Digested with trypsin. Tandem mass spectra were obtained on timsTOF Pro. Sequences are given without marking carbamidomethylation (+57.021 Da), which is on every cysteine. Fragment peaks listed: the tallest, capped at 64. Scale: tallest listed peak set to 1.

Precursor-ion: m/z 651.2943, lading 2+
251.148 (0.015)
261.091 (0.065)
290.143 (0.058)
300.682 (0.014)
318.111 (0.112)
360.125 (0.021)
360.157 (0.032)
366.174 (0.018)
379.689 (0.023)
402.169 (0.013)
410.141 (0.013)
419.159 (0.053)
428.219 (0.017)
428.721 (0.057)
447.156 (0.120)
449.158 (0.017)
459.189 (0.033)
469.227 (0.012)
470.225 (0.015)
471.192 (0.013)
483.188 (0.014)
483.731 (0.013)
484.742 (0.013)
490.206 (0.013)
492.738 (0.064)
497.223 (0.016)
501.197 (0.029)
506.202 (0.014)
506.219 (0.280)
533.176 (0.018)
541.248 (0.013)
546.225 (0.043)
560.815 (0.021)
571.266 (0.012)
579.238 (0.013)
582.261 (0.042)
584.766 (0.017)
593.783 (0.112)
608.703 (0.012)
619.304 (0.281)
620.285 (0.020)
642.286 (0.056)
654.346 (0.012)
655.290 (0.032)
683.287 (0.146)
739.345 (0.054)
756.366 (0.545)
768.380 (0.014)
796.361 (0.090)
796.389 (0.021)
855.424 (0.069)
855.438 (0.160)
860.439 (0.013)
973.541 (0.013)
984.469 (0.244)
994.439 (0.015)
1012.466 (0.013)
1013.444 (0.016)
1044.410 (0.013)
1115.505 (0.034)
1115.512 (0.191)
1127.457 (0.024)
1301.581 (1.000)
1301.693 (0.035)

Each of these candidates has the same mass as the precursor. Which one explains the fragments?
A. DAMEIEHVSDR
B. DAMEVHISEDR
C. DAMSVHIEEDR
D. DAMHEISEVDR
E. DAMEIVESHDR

DAMEVHISEDR (B).

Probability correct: 99%
Ion assignments: 251.15 is int(HI); 261.09 is int(ME); 290.14 is y2; 318.11 is b3; 360.16 is int(MEV); 366.17 is int(EVH); 402.17 is y3-17; 419.16 is a4; 428.22 is y7^2+; 447.16 is b4; 483.73 is y8-18^2+; 492.74 is y8^2+; 506.22 is y4; 546.23 is b5; 584.77 is y10-18^2+; 593.78 is y10^2+; 619.30 is y5; 642.29 is prec-18^2+; 655.29 is a6; 683.29 is b6; 739.35 is y6-17; 756.37 is y6; 796.36 is b7; 855.44 is y7; 984.47 is y8; 994.44 is b9-18; 1115.51 is y9; 1127.46 is b10; 1301.58 is prec